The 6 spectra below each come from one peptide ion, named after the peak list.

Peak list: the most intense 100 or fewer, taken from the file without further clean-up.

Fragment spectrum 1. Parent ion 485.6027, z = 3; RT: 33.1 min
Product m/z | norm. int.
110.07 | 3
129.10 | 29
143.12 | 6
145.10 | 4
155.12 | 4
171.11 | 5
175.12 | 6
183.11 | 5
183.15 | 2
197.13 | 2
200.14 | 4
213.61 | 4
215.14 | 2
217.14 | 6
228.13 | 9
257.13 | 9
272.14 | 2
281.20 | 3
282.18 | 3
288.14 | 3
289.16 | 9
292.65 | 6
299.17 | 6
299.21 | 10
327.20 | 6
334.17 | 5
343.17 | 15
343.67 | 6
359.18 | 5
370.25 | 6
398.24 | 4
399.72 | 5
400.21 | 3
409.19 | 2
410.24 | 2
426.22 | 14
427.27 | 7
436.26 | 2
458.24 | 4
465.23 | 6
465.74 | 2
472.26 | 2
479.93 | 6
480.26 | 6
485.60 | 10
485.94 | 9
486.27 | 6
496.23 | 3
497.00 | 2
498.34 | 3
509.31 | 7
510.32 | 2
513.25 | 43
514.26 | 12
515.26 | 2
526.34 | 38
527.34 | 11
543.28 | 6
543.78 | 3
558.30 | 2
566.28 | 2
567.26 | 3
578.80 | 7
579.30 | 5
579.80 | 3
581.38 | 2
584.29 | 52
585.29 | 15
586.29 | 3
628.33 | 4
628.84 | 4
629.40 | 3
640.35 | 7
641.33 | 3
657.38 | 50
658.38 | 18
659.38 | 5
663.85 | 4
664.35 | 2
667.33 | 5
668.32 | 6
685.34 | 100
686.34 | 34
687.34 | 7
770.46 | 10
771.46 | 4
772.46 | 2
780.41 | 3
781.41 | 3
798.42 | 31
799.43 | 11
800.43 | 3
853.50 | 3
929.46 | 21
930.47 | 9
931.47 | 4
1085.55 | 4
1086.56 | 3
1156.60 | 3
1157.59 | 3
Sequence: KAVAGVMITASHNR
Est. probability: 99%
Competing matches: nothing close
Bond coverage: 13 of 13; Source protein: Glucose 1,6-bisphosphate synthase (PGM2L1, Q6PCE3); Residues: 165-178
Explained peaks: imm H (110.07), int AV-CO (143.12), int AV (171.11), y1 (175.12), b2-NH3 (183.11), int IT-H2O (197.13), b2 (200.14), y3²⁺ (213.61), int IT (215.14), int VAG (228.13), y4²⁺ (257.13), y2-NH3 (272.14), b3-H2O (281.20), b3-NH3 (282.18), int GVM (288.14), y2 (289.16), y5²⁺ (292.65), int AVAG (299.17), b3 (299.21), int VAGV (327.20), y6-H2O²⁺ (334.17), y6²⁺ (343.17), y6²⁺+i (343.67), int AGVM (359.18), b4 (370.25), y7²⁺ (399.72), y7²⁺+i (400.21), y3-NH3 (409.19), b5-NH3 (410.24), y3 (426.22), b5 (427.27), b9²⁺ (436.26), y8²⁺ (465.23), y8²⁺+i (465.74), precursor-NH3³⁺ (479.93), precursor-NH3³⁺+i (480.26), precursor³⁺ (485.60), precursor³⁺+i (485.94), precursor³⁺+2i (486.27), y4-NH3 (496.23), a6 (498.34), b6-NH3 (509.31), b6-NH3+i (510.32), y4 (513.25), y4+i (514.26), y4+2i (515.26), b6 (526.34), b6+i (527.34), y10²⁺ (543.28), y10²⁺+i (543.78), y5-H2O (566.28), y5-NH3 (567.26), y11²⁺ (578.80), y11²⁺+i (579.30), y11²⁺+2i (579.80), y5 (584.29), y5+i (585.29), y5+2i (586.29), y12²⁺ (628.33), y12²⁺+i (628.84), b7-NH3 (640.35), b7 (657.38), b7+i (658.38), b7+2i (659.38), y13²⁺ (663.85), y13²⁺+i (664.35), y6-H2O (667.33), y6 (685.34), y6+i (686.34), y6+2i (687.34), b8 (770.46), b8+i (771.46), y7-H2O (780.41), y7-H2O+i (781.41), y7 (798.42), y7+i (799.43), y7+2i (800.43), b9-H2O (853.50), y8 (929.46), y8+i (930.47), y8+2i (931.47), y10 (1085.55), y10+i (1086.56), y11 (1156.60)

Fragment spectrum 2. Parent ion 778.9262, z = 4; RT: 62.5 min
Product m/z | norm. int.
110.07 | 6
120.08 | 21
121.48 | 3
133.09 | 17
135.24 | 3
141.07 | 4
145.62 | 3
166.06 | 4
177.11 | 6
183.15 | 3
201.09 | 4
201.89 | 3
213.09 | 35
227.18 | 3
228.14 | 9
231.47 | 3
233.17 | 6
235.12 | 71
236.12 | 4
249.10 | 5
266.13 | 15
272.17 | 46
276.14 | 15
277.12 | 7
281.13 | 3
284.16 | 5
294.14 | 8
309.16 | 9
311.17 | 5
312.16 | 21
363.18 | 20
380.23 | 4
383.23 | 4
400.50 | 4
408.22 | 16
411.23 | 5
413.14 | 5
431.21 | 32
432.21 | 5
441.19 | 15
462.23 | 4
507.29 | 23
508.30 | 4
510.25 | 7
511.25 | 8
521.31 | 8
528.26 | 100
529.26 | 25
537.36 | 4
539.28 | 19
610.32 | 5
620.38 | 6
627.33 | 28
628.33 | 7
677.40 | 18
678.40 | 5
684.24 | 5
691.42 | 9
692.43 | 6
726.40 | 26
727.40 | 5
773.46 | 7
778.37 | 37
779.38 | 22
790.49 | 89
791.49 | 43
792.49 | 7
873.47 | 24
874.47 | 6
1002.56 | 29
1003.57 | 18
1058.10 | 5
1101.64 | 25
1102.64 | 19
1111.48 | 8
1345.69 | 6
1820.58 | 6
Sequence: LPPNVVAVPDVVQAAEDADILIFVVPHQF
Est. probability: 90%
Competing matches: nothing close
Bond coverage: 12 of 28; Source protein: Glycerol-3-phosphate dehydrogenase [NAD(+)], cytoplasmic (GPD1, P21695); Residues: 69-97
Explained peaks: imm H (110.07), imm F (120.08), a2 (183.15), int AE (201.09), int PD (213.09), int IL (227.18), int VQ (228.14), int PH (235.12), int PH+i (236.12), int HQ (266.13), y2-H2O (276.14), y2-NH3 (277.12), y2 (294.14), int PPN (309.16), int PNV (311.17), int VPD (312.16), int PHQ (363.18), int PPNV (408.22), int VPDV (411.23), y3 (431.21), y3+i (432.21), int PPNVV (507.29), int PPNVV+i (508.30), y4-H2O (510.25), b5 (521.31), y4 (528.26), y4+i (529.26), int PDVVQ (539.28), int PDVVQA (610.32), b6 (620.38), y5 (627.33), y5+i (628.33), b7 (691.42), y6 (726.40), y6+i (727.40), b8-NH3 (773.46), b8 (790.49), b8+i (791.49), b8+2i (792.49), y7 (873.47), y7+i (874.47), b10 (1002.56), b10+i (1003.57), b11 (1101.64), b11+i (1102.64)

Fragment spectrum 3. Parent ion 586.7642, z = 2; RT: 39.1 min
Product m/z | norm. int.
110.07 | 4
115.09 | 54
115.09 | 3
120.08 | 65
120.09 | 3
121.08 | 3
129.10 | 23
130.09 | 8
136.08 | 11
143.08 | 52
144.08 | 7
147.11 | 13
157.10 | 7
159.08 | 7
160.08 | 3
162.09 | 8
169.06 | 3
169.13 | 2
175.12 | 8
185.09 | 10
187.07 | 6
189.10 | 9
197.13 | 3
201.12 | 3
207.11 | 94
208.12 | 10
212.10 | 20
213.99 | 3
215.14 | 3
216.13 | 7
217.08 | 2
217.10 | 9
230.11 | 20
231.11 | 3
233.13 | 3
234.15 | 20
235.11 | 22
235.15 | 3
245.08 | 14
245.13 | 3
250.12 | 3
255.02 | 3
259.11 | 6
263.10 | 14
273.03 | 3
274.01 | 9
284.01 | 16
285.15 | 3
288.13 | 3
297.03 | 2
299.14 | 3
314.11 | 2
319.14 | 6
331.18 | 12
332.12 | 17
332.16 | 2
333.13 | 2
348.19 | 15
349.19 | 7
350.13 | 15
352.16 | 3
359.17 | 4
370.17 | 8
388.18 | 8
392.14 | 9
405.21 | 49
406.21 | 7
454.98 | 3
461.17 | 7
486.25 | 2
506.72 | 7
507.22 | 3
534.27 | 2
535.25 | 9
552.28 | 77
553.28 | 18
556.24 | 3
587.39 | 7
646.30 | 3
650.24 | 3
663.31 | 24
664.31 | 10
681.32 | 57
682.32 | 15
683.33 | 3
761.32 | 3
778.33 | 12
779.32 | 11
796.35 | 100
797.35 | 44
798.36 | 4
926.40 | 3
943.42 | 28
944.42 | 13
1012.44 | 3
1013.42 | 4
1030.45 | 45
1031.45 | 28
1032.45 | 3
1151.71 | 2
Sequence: AASFDEFGNSK
Est. probability: 99%
Competing matches: nothing close
Bond coverage: 9 of 10; Source protein: Transcription initiation factor IIB (GTF2B, Q00403); Residues: 90-100
Explained peaks: a2 (115.09), imm F (120.08), imm F+i (121.08), y1-H2O (129.10), y1-NH3 (130.09), b2 (143.08), y1 (147.11), int AS (159.08), int SF-CO (207.11), int SF-CO+i (208.12), b3-H2O (212.10), y2-H2O (216.13), int SF-H2O (217.10), b3 (230.11), y2 (234.15), int SF (235.11), int DE (245.08), int GNS (259.11), int FD (263.10), int FGN (319.14), int SFD-H2O (332.12), y6-H2O²⁺ (332.16), int SFD-H2O+i (333.13), y3 (348.19), y3+i (349.19), int SFD (350.13), b4-H2O (359.17), y4-NH3 (388.18), int FDE (392.14), y4 (405.21), y4+i (406.21), y9-H2O²⁺ (506.72), y9-H2O²⁺+i (507.22), y5-H2O (534.27), y5-NH3 (535.25), y5 (552.28), y5+i (553.28), y6-H2O (663.31), y6-H2O+i (664.31), y6 (681.32), y6+i (682.32), y7-H2O (778.33), y7-NH3 (779.32), y7 (796.35), y7+i (797.35), y7+2i (798.36), y8 (943.42), y8+i (944.42), y9-H2O (1012.44), y9-NH3 (1013.42), y9 (1030.45), y9+i (1031.45), y9+2i (1032.45)

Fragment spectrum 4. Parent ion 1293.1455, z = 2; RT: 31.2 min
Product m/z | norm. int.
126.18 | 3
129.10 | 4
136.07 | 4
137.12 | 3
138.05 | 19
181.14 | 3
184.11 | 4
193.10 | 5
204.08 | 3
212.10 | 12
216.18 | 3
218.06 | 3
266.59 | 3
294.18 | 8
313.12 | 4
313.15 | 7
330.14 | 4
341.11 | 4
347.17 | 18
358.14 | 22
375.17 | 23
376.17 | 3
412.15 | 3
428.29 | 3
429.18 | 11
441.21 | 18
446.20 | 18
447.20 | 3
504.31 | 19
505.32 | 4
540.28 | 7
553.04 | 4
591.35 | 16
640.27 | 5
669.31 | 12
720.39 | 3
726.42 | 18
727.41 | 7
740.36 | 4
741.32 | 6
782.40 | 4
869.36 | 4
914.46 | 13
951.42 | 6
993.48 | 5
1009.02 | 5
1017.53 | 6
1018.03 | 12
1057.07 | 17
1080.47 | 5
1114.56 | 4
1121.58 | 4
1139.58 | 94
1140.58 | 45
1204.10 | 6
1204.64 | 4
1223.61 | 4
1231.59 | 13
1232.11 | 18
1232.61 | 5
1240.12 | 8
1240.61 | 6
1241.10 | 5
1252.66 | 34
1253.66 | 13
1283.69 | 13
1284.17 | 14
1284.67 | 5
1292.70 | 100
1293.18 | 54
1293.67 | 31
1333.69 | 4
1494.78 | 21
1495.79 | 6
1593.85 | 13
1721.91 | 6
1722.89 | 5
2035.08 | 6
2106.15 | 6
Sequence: (+42.01)-M(+15.99)QYAPNTQVEILPQGHESPIFK
Est. probability: 99%
Competing matches: nothing close
Bond coverage: 11 of 21; Source protein: Macrophage-capping protein (CAPG, P40121); Residues: 320-341
Explained peaks: y1-H2O (129.10), imm Y (136.07), y2 (294.18), int PNT (313.15), int PNTQ (441.21), int YAPN (446.20), int YAPN+i (447.20), y4 (504.31), y4+i (505.32), int PNTQV (540.28), y5 (591.35), int PNTQVE (669.31), y6 (720.39), y8 (914.46), y18-NH3²⁺ (1009.02), y18²⁺ (1017.53), y18²⁺+i (1018.03), y10-H2O (1121.58), y10 (1139.58), y10+i (1140.58), y11 (1252.66), y11+i (1253.66), y13 (1494.78), y13+i (1495.79), y14 (1593.85), y15 (1721.91)

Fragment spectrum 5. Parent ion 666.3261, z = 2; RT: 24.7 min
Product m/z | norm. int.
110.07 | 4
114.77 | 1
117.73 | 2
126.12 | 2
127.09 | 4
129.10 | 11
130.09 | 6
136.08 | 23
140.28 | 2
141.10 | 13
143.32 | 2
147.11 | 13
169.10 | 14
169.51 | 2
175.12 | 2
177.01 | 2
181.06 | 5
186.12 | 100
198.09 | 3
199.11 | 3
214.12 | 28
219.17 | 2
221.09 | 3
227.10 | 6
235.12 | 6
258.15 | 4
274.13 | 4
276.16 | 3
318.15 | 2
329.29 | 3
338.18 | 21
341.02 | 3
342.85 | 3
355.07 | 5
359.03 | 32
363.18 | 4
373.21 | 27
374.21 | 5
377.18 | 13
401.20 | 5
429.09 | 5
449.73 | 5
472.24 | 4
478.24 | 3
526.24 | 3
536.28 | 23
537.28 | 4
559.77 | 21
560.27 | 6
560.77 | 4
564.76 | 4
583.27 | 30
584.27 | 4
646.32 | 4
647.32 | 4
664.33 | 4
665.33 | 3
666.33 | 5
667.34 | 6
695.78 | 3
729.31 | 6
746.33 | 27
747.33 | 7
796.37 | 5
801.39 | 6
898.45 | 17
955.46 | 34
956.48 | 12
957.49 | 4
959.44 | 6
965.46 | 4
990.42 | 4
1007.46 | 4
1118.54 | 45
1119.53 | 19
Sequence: NVYGPHQYPEK
Est. probability: 99%
Competing matches: nothing close
Bond coverage: 9 of 10; Source protein: dTDP-D-glucose 4,6-dehydratase (TGDS, O95455); Residues: 195-205
Explained peaks: imm H (110.07), y1-H2O (129.10), y1-NH3 (130.09), imm Y (136.08), y1 (147.11), a2 (186.12), int PE-CO (199.11), b2 (214.12), int PE (227.10), int PH (235.12), y2-H2O (258.15), y2 (276.16), int YGP (318.15), int PHQ (363.18), y3 (373.21), y3+i (374.21), b3 (377.18), y6²⁺ (401.20), y7²⁺ (449.73), y8²⁺ (478.24), int PHQY (526.24), y4 (536.28), y4+i (537.28), y9²⁺ (559.77), y9²⁺+i (560.27), y9²⁺+2i (560.77), y5-H2O (646.32), y5 (664.33), y5+i (665.33), precursor²⁺ (666.33), b7 (796.37), y6 (801.39), y7 (898.45), y8 (955.46), b8 (959.44), y9 (1118.54), y9+i (1119.53)

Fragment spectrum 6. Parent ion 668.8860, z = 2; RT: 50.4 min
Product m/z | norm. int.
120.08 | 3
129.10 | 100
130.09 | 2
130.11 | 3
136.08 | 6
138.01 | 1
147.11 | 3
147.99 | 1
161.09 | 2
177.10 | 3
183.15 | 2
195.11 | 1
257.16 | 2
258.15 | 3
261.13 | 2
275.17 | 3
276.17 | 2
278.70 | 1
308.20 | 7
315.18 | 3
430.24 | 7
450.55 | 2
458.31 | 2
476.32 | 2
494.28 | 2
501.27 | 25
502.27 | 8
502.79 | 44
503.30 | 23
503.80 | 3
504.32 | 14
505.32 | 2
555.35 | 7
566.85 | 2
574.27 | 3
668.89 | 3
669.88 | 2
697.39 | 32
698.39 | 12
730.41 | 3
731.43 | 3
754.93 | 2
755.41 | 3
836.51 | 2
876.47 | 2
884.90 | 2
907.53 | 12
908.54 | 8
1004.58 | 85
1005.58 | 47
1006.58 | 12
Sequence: GFKPPIPVPEQK
Est. probability: 99%
Competing matches: nothing close
Bond coverage: 7 of 11; Source protein: Glucose 1,6-bisphosphate synthase (PGM2L1, Q6PCE3); Residues: 281-292
Explained peaks: imm F (120.08), y1-H2O (129.10), y1-NH3 (130.09), y1-H2O+i (130.11), y1 (147.11), a2 (177.10), int PP (195.11), y2-H2O (257.16), y2-NH3 (258.15), y2 (275.17), int FK (276.17), int PPI (308.20), b3-H2O (315.18), b4 (430.24), y9-NH3²⁺ (494.28), y4 (501.27), y4+i (502.27), y9²⁺ (502.79), y9²⁺+i (503.30), y9²⁺+2i (503.80), int PPIPV (504.32), int PPIPV+i (505.32), y10²⁺ (566.85), precursor²⁺ (668.89), y6 (697.39), y6+i (698.39), y8 (907.53), y8+i (908.54), y9 (1004.58), y9+i (1005.58), y9+2i (1006.58)

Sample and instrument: The biological material was derived from Homo sapiens. Peptide fragmentation: HCD.